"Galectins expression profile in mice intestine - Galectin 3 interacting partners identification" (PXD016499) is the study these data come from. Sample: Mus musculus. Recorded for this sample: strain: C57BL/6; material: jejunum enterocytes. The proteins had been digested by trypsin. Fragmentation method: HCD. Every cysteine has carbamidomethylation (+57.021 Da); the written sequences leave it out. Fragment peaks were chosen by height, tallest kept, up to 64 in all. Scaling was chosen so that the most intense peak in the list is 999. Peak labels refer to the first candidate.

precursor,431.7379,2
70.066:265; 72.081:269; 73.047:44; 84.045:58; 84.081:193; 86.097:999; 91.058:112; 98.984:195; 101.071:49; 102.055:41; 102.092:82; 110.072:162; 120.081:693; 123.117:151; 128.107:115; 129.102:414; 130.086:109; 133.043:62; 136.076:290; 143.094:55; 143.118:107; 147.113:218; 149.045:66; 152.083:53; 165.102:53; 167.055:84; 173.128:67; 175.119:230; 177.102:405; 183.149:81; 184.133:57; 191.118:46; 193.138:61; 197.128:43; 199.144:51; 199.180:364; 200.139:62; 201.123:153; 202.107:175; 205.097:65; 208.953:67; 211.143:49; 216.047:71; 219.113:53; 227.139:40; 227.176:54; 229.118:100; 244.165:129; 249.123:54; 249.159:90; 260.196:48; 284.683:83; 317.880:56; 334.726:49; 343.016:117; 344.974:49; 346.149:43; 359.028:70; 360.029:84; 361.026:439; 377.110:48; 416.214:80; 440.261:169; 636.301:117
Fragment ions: 86.10 -> imm. L/I, 129.10 -> y1-H2O, 199.18 -> a2, 147.11 -> y1, 84.08 -> imm. K-NH3, 636.30 -> y5, 130.09 -> y1-NH3, 133.04 -> imm. C(cam), 227.18 -> b2, 260.20 -> y2, 377.11 -> internal-TDC
Candidates:
1. LLTDCLK 60%